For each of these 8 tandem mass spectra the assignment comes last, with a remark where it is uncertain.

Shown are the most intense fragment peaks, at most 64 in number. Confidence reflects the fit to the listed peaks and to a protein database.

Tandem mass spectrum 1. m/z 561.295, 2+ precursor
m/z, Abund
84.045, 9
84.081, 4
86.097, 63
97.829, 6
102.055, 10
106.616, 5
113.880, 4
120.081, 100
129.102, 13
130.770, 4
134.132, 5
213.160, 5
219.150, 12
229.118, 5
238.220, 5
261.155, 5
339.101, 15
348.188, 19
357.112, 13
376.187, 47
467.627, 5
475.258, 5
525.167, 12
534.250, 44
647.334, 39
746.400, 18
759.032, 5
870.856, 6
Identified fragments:
84.045: imm. E-H2O
84.081: imm. K-NH3
86.097: imm. L/I
102.055: imm. E
120.081: imm. F
129.102: y1-H2O+
213.160: int VL
229.118: b2+
261.155: y2+
348.188: y3+
376.187: b3+
475.258: b4+
534.250: y5+
647.334: y6+
746.400: y7+
Suggested sequence: (fo)-SLFVLGESNK
Posterior probability: 85%
Not ruled out: S(fo)LFVLGESNK (confidence 5%)
Monoisotopic mass: 1120.5764 Da | Matched intensity: 80% | Taxon: Flavobacterium johnsoniae | Order taken from the database: S1-L2, G6-E7, N9-K10

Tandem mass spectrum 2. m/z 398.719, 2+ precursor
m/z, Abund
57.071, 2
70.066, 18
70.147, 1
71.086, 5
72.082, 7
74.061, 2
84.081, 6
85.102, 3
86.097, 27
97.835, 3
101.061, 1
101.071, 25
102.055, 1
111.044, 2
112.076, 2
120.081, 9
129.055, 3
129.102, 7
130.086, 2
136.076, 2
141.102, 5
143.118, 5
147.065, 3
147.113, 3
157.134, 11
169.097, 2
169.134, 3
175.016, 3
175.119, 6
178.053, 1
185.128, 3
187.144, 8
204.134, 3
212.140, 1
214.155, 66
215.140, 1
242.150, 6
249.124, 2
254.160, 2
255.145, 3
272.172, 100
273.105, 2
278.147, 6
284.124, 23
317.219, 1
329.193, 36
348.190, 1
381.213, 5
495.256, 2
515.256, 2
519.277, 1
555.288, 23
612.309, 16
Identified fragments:
70.066: imm. P
86.097: imm. L/I
101.071: a1+
141.102: int PA-CO
169.097: int PA
175.119: y1+
214.155: a2+
242.150: b2+
254.160: y2-H2O+
255.145: y2-NH3+
272.172: y2+
278.147: y5++
284.124: int PAD
555.288: y5+
Suggested sequence: (cam)-ALPADPR
Posterior probability: 45%

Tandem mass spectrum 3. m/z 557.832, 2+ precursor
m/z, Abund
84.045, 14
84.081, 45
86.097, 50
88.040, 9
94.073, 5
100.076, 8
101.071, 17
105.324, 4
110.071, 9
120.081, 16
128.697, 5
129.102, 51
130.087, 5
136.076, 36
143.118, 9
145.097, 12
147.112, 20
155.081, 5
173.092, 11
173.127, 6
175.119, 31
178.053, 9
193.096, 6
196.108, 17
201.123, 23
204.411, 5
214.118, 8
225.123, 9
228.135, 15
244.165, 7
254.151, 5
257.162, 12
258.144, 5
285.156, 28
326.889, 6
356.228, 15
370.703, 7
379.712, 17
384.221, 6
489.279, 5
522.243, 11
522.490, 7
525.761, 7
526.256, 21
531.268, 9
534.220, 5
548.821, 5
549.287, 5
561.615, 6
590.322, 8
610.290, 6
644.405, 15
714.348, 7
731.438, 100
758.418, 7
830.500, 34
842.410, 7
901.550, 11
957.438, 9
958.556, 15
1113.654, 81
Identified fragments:
84.081: imm. K-NH3
129.102: a1+
175.119: y1+
196.108: b2-H2O+
214.118: b2+
228.135: int GAV
257.162: a3+
258.144: int AVS
285.156: b3+
356.228: y3-NH3+
384.221: b4+
548.821: precursor-H2O++
644.405: y6+
731.438: y7+
830.500: y8+
901.550: y9+
958.556: y10+
Suggested sequence: (fo)-KGAVSTAVVVR
Posterior probability: 75%
Not ruled out: K(fo)GAVSTAVVVR (confidence 10%)
Taxon: Flavobacterium johnsoniae

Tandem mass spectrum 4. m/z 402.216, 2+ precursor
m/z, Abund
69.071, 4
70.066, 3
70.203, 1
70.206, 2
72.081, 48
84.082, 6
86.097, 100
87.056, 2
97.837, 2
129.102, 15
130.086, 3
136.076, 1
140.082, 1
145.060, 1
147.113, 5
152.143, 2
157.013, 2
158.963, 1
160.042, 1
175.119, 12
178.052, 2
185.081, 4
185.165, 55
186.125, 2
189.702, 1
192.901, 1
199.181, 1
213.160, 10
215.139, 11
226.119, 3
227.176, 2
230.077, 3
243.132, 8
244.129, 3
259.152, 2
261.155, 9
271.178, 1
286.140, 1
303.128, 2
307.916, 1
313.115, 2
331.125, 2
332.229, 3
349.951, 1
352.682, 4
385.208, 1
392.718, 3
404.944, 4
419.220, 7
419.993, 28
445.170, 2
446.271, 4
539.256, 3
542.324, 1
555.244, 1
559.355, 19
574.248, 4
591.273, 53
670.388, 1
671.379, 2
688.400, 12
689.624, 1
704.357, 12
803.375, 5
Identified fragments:
72.081: imm. V
84.082: imm. K-NH3
86.097: imm. L/I
87.056: imm. N
129.102: y1-H2O+
130.086: y1-NH3+
147.113: y1+
185.165: a2+
213.160: b2+
230.077: int D(cam)G
244.129: y2-NH3+
261.155: y2+
286.140: int ID(cam)
313.115: int D(cam)GT-H2O
331.125: int D(cam)GT
352.682: y6++
385.208: b3+
419.220: y4+
445.170: int D(cam)GTN
574.248: y5-NH3+
591.273: y5+
704.357: y6+
Suggested sequence: VID(cam)GTNK
Posterior probability: 75%

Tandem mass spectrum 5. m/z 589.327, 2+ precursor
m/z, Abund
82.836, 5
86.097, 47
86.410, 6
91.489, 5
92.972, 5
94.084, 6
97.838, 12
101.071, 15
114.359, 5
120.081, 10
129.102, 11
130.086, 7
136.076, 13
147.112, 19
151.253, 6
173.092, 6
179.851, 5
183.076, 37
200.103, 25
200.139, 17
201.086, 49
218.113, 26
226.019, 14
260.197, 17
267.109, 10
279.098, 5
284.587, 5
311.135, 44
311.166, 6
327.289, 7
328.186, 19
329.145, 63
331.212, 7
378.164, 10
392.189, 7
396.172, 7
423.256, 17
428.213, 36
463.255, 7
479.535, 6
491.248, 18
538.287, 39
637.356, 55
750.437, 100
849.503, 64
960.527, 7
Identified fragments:
86.097: imm. L/I
101.071: imm. Q
129.102: y1-H2O+
130.086: y1-NH3+
136.076: imm. Y
147.112: y1+
173.092: a2+
183.076: b2-H2O+
200.103: int AQ
201.086: b2+
260.197: y2+
279.098: int DY
311.135: b3-H2O+
328.186: int LVD
329.145: b3+
378.164: int VDY
423.256: y3+
428.213: b4+
491.248: int LVDY
538.287: y4+
637.356: y5+
750.437: y6+
849.503: y7+
960.527: y8-NH3+
Suggested sequence: (fo)-TAQVLVDYLK
Posterior probability: 85%
Monoisotopic mass: 1176.6390 Da | Matched intensity: 80% | Order taken from the database: T1-A2

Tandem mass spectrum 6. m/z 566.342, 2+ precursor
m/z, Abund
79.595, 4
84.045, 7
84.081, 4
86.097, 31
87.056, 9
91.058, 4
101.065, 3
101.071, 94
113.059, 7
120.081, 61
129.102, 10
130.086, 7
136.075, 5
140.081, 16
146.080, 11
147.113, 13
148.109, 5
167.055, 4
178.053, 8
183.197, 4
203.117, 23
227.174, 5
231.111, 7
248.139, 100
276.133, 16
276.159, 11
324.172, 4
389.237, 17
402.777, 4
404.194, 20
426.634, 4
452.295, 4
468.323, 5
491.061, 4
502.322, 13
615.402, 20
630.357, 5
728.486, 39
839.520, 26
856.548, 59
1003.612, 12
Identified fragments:
84.045: imm. E-H2O
84.081: imm. K-NH3
86.097: imm. L/I
101.071: a1+
120.081: imm. F
129.102: y1-H2O+
130.086: y1-NH3+
147.113: y1+
227.174: int LL
248.139: a2+
276.133: b2+
276.159: y2+
389.237: y3+
404.194: b3+
502.322: y4+
615.402: y5+
630.357: b5+
728.486: y6+
839.520: y7-NH3+
856.548: y7+
1003.612: y8+
Suggested sequence: (cam)-AFQLLLLEK
Posterior probability: 85%
Monoisotopic mass: 1130.6699 Da | Matched intensity: 81% | Taxon: Flavobacterium johnsoniae | Order taken from the database: none

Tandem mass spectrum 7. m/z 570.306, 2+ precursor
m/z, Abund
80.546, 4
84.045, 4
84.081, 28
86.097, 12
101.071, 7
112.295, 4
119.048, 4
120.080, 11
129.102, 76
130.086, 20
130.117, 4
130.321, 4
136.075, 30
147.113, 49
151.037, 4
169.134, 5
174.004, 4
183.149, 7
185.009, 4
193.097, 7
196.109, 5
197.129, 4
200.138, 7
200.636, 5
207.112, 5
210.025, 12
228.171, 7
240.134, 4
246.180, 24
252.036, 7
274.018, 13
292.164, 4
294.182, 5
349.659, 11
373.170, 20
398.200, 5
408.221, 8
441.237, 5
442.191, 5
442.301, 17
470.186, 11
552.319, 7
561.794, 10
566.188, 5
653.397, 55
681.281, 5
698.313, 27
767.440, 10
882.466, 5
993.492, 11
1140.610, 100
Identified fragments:
84.081: imm. K-NH3
129.102: y1-H2O+
130.086: y1-NH3+
147.113: y1+
228.171: y2-H2O+
240.134: b2-H2O+
246.180: y2+
349.659: b6++
373.170: b3+
408.221: int PNPV
442.301: y4+
470.186: b4-NH3+
561.794: precursor-NH3++
653.397: y6+
681.281: b6-NH3+
698.313: b6+
767.440: y7+
882.466: y8+
993.492: b9+
Suggested sequence: KT(fo)DNPNPVVK
Posterior probability: 70%
Not ruled out: (fo)-KTDNPNPVVK (confidence 20%)

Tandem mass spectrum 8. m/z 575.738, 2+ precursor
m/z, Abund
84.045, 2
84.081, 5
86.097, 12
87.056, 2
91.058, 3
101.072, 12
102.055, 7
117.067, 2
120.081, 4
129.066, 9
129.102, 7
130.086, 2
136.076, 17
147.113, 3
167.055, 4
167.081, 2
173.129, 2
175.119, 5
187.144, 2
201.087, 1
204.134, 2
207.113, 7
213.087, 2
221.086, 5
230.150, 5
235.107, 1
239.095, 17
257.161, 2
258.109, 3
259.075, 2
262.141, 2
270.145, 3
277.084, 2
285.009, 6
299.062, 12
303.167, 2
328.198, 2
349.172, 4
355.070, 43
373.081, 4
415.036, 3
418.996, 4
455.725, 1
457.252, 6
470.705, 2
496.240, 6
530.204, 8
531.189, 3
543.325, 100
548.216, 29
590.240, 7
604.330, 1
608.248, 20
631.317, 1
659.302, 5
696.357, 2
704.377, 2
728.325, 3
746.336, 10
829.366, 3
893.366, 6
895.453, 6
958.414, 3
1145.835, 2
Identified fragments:
84.045: imm. E-H2O
84.081: imm. K-NH3
101.072: a2+
102.055: imm. E
120.081: imm. F
129.066: b2+
129.102: y1-H2O+
130.086: y1-NH3+
136.076: imm. Y
147.113: y1+
258.109: b3+
262.141: y2+
349.172: y3+
496.240: y4+
659.302: y5+
728.325: y6-H2O+
746.336: y6+
893.366: y7+
958.414: y8-CH4SO+
Suggested sequence: GAEM(ox)SYFSS(fo)K
Posterior probability: 70%
Not ruled out: GAEM(ox)SYFS(fo)SK (confidence 5%)

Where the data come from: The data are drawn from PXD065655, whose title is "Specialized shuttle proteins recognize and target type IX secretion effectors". This one is from Flavobacterium johnsoniae. The proteins were cleaved with trypsin. MS/MS acquired on Q Exactive Plus. Peaks come from MaxQuant's processed lists, in which most multiply charged fragments are given as 1+.